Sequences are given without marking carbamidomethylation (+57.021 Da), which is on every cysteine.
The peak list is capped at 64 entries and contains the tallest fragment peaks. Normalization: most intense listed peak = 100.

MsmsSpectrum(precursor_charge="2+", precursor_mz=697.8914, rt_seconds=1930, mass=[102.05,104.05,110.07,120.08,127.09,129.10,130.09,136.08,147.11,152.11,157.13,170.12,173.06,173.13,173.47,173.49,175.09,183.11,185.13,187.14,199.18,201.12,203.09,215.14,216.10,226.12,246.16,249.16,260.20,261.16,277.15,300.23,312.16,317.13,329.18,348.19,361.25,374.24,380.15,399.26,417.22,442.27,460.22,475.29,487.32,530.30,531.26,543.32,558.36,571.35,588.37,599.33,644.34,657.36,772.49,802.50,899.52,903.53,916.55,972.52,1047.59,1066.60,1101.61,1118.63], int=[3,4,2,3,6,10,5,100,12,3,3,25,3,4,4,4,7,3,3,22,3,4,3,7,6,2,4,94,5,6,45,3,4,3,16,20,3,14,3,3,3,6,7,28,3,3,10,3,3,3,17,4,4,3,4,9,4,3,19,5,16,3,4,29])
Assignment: YLAMNK[hydroxyisobutyryl]LTNIK
Confidence in the match: 90%
Modifications: hydroxyisobutyrylation on K6
Mass error: +3.1 ppm
Backbone bonds with an ion: 9 of 10
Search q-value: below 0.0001
Organism: Mus musculus
Observed mass: 1393.768 Da
Matched peaks:
  104.05 imm M
  129.10 y1-18
  130.09 y1-17
  136.08 imm Y
  147.11 y1
  157.13 LA-28 internal
  175.09 AM-28 internal
  185.13 LA internal
  187.14 LT-28 internal
  203.09 AM internal
  215.14 LT internal
  216.10 TN internal
  249.16 a2
  260.20 y2
  277.15 b2
  317.13 AMN internal
  329.18 NK[hydroxyisobutyryl] internal
  348.19 b3
  374.24 y3
  442.27 NK[hydroxyisobutyryl]L internal
  460.22 MNK[hydroxyisobutyryl] internal
  475.29 y4
  531.26 AMNK[hydroxyisobutyryl] internal
  543.32 NK[hydroxyisobutyryl]LT internal
  571.35 y5-17
  588.37 y5
  802.50 y6
  899.52 y7-17
  916.55 y7
  1047.59 y8
  1101.61 y9-17
  1118.63 y9

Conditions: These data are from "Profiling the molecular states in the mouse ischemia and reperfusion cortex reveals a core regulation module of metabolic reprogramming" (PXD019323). The biological material was derived from Mus musculus. The digesting enzyme was trypsin. Data were collected with HCD fragmentation on Q Exactive Plus.